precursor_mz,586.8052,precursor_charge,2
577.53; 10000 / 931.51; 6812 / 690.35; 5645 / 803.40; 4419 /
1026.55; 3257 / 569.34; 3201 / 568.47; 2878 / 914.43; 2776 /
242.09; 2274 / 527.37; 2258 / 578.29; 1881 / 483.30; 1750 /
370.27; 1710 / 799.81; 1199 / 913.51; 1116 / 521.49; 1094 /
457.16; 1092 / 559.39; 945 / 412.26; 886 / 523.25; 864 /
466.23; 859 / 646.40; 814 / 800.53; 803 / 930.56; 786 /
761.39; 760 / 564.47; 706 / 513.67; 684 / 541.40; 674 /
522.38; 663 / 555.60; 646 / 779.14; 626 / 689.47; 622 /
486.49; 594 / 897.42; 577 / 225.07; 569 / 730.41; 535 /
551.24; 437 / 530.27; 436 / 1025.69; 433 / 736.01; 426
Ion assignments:
b2-NH3 225.07
b2 242.09
b3 370.27
y3 412.26
y7 2+ or b4-NH3 466.23
b4 483.30
y8-H2O 2+ 521.49
y4 527.37
y8 2+ 530.27
precursor-H2O 2+ 577.53
b5 646.40
y5 690.35
b6 761.39
y6 803.40
b7 897.42
y7-H2O 913.51
y7-NH3 914.43
y7 931.51
b8 1026.55
Possible sequences:
1) LQQLYDK[Label:13C(6)15N(2)]EQ | near certain
PTMs: a heavy SILAC label on K7; Molecular formula: C45[13C]6H81N11[15N]2O18; Calculated monoisotopic mass: 1171.5965 Da; Bonds covered: 8 of 8; Protein: Uncharacterized protein (NWMN_0990, A0A0H3K812); Residues the ladder does not order: none

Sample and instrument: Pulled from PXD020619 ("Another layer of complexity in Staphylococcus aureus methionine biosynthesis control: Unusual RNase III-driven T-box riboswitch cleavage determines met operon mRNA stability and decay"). The sample derives from Staphylococcus aureus subsp. aureus str. Newman. Protease used: trypsin. Precursor fragmentation: CID. Fragment m/z values are accurate only to about 0.5.